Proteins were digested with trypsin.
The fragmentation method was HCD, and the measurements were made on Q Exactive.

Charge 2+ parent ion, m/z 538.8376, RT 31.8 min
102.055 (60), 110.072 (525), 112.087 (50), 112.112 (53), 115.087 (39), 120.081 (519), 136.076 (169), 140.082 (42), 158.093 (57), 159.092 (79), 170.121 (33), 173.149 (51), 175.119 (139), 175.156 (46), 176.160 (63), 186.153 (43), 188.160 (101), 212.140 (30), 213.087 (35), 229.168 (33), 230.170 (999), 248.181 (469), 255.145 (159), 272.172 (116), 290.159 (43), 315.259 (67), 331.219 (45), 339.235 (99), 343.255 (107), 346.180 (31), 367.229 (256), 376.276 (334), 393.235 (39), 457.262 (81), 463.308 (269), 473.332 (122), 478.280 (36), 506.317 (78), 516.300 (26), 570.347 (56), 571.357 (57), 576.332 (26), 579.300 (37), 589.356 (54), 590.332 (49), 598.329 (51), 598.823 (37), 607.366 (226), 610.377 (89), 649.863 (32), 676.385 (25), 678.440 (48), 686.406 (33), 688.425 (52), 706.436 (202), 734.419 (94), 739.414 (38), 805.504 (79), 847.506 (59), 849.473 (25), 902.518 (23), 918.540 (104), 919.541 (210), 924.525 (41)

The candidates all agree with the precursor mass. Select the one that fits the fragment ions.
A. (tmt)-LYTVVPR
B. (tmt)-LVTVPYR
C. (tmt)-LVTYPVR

A

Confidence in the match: 99%
Peak labels: 230.170: tag ion | 607.366: b3 | 706.436: b4 | 136.076: imm Y | 255.145: y2-NH3 | 175.119: y1 | 272.172: y2 | 343.255: b1 | 734.419: y6 | 805.504: b5 | 506.317: b2 | 315.259: a1 | 158.093: y1-NH3 | 571.357: y5 | 589.356: b3-H2O | 688.425: b4-H2O | 112.087: imm R-NH3 | 678.440: a4